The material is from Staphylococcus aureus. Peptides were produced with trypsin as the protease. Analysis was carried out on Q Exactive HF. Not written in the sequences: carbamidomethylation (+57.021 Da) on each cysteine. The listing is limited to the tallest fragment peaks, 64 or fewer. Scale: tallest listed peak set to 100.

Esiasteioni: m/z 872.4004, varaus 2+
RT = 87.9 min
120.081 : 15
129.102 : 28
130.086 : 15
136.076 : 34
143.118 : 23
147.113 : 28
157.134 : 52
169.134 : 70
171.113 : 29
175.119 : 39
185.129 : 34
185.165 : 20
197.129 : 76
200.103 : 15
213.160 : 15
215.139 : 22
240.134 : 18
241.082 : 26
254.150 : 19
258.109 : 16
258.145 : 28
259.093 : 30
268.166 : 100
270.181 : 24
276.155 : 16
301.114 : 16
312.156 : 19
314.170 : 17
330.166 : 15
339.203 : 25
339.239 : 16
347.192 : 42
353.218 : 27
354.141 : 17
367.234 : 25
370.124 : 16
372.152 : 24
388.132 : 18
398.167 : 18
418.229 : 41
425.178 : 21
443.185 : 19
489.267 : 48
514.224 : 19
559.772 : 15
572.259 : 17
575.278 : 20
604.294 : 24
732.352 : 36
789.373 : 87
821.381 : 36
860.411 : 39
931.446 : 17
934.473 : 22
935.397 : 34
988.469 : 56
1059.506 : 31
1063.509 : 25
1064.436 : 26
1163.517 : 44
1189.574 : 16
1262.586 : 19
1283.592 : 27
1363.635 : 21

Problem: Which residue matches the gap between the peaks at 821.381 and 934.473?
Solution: The step is 113.092; leucine or isoleucine (L/I) has residue mass 113.084 and matches it.

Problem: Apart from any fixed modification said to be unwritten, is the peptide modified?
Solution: Negative.

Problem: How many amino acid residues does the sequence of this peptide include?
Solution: Length: 15 residues.

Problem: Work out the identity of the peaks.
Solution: 197.129 -> b2-H2O | 175.119 -> y1 | 821.381 -> y7 | 136.076 -> immonium Y | 1283.592 -> y11 | 1063.509 -> y9 | 934.473 -> y8 | 215.139 -> b2 | 312.156 -> b3-H2O | 330.166 -> b3

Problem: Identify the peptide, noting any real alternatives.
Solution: {"LTDMGYELGMISEER": "near certain"}
Probably co-isolated: AIEEEFGVTAAAPVAVAGAAGGADAAAEK, 3+, precursor 872.11. Ions: 147.113 -> y1 | 185.129 -> b2 | 276.155 -> y2 | 314.170 -> b3 | 347.192 -> y3 | 418.229 -> y4 | 489.267 -> y5 | 572.259 -> b5 | 604.294 -> y6 | 732.352 -> y8 | 789.373 -> y9 | 860.411 -> y10 | 931.446 -> y11 | 988.469 -> y12 | 1059.506 -> y13 | 1189.574 -> b12